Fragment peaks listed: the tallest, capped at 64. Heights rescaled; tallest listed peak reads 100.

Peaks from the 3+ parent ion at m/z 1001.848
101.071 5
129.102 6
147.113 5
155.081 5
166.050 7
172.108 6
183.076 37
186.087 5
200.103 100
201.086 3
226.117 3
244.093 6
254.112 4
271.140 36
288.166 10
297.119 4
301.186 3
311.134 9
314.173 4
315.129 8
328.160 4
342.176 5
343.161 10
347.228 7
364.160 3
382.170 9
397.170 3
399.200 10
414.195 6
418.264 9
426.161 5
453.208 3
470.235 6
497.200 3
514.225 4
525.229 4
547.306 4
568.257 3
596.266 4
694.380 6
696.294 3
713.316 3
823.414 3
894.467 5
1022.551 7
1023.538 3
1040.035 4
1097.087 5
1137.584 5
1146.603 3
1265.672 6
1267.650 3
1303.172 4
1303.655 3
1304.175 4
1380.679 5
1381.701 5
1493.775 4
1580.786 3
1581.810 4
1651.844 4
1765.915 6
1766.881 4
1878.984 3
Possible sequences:
* AQAQANEVIAEINASIDKDKAEFEASLK (99%)
Calculated monoisotopic mass: 3002.5197 Da | Matched intensity: 78% | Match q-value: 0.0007 | Source protein: Uncharacterized protein (PCOR1329_LOCUS76056, A0ABN9XEL0) | Residues: 81-108 | Neutral mass: 3002.522 Da
Annotated peaks:
* 101.071 = Imm-Q
* 129.102 = y1-H2O
* 147.113 = y1
* 172.108 = a2
* 183.076 = b2-NH3
* 186.087 = internal-AN
* 200.103 = b2
* 201.086 = internal-AE
* 244.093 = internal-NE
* 254.112 = b3-NH3
* 271.140 = b3
* 297.119 = internal-ANE-H2O
* 314.173 = internal-IAE
* 315.129 = internal-ANE
* 328.160 = internal-QAQ
* 343.161 = internal-NEV
* 347.228 = y3
* 382.170 = b4-NH3
* 399.200 = b4
* 414.195 = internal-ANEV
* 418.264 = y4
* 453.208 = b5-NH3
* 470.235 = b5
* 547.306 = y5
* 694.380 = y6
* 696.294 = b7-NH3
* 713.316 = b7
* 823.414 = y7
* 894.467 = y8
* 1022.551 = y9
* 1040.035 = y19²⁺
* 1137.584 = y10
* 1265.672 = y11
* 1267.650 = y23²⁺
* 1303.172 = y24²⁺
* 1380.679 = y12
* 1493.775 = y13
* 1580.786 = y14
* 1651.844 = y15
* 1765.915 = y16
* 1878.984 = y17

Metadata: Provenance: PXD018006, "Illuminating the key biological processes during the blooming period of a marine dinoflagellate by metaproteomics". Organism of origin: Prorocentrum donghaiense. Sample details: material: cells (field phytoplankton); setting: coastal sea, dinoflagellate bloom area; extract: tryptic peptides, high-pH reversed-phase fraction. Cleavage enzyme: trypsin. Acquisition details: instrument Q Exactive HF, fragmentation HCD.